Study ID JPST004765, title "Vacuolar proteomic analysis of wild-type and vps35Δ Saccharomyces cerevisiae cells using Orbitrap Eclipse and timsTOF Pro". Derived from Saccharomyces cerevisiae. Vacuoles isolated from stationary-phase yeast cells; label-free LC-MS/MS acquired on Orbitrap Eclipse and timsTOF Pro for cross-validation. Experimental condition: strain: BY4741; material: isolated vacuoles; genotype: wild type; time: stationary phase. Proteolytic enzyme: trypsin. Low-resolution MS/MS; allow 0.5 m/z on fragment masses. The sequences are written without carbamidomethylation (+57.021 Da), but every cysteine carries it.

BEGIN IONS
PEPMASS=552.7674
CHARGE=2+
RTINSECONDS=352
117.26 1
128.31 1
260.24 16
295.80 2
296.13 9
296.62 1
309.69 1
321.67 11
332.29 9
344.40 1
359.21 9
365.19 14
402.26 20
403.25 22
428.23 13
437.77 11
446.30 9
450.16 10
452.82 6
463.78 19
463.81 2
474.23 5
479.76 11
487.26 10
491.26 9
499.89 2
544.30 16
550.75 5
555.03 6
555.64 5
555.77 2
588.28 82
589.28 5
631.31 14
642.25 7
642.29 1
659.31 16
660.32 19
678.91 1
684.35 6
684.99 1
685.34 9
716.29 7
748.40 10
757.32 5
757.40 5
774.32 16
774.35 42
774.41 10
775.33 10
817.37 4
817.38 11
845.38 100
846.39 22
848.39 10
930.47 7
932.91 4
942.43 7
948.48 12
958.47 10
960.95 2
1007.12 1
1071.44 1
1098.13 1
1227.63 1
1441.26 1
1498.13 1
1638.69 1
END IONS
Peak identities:
260.24	y2
359.21	b3
428.23	y4-H2O
446.30	y4
474.23	b4
479.76	b9 2+
588.28	b5
589.28	b5 isotope
631.31	y6
642.25	b6-NH3
659.31	b6
757.40	b7-NH3
774.35	b7
817.38	a8
845.38	b8
846.39	b8 isotope
948.48	y9
958.47	b9
Best hit: RSDDNADALK
Reliability: confident
Could also be: none
Modifications: none
Precursor mass error: -0.4 ppm
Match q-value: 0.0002
Species: Saccharomyces cerevisiae
Observed mass: 1103.520 Da
Peptide ends: one end was not made by the enzyme